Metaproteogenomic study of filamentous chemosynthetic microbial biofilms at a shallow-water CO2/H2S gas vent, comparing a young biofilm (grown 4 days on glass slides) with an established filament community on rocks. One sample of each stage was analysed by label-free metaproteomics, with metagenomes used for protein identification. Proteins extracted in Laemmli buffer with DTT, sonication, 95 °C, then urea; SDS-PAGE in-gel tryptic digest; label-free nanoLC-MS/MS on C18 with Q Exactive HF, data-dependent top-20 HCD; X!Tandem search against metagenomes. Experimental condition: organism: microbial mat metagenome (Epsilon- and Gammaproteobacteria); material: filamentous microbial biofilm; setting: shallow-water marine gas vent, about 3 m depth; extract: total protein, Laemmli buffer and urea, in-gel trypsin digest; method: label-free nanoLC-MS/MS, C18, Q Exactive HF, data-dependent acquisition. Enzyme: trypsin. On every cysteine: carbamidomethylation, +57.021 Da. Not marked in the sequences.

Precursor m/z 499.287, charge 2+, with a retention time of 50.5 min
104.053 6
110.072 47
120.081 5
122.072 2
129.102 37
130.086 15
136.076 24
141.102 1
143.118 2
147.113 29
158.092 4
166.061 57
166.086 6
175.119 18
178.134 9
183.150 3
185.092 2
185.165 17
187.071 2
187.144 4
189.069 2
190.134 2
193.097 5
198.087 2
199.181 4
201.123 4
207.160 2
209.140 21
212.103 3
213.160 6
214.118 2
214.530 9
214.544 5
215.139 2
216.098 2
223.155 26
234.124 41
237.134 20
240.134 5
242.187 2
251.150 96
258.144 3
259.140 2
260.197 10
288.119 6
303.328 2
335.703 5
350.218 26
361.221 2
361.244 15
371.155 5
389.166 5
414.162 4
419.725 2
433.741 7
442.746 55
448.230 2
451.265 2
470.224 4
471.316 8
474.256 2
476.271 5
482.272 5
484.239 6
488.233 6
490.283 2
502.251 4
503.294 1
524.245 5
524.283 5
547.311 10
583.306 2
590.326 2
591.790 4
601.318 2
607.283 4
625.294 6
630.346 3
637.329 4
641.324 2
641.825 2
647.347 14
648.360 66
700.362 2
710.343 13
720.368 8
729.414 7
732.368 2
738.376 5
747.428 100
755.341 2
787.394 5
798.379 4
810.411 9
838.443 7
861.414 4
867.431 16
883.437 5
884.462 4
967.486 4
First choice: IHVTADTLK
Match confidence: confident
PTMs: none
Elemental formula: C44H76N12O14
Matched intensity: 60%
Bonds covered: 8 of 8
Stretches of unproven order: none
Marked peaks: y7 at 747.428, b2 at 251.150, y6 at 648.360, y8^2+ at 442.746, Imm-H at 110.072, y1-H2O at 129.102, y1 at 147.113, a2 at 223.155, b3 at 350.218, HV-CO internal at 209.140, HV internal at 237.134, y3 at 361.244, y1-NH3 at 130.086, y2 at 260.197, y5 at 547.311, b7-H2O at 720.368, y8-H2O^2+ at 433.741, y7-H2O at 729.414, TAD internal at 288.119, b7 at 738.376, TADT internal at 389.166, y4 at 476.271, TL-CO internal at 187.144, VT internal at 201.123, b6 at 637.329, y6-H2O at 630.346, b4 at 451.265, AD internal at 187.071, TL internal at 215.139, y2-H2O at 242.187, precursor-H2O^2+ at 490.283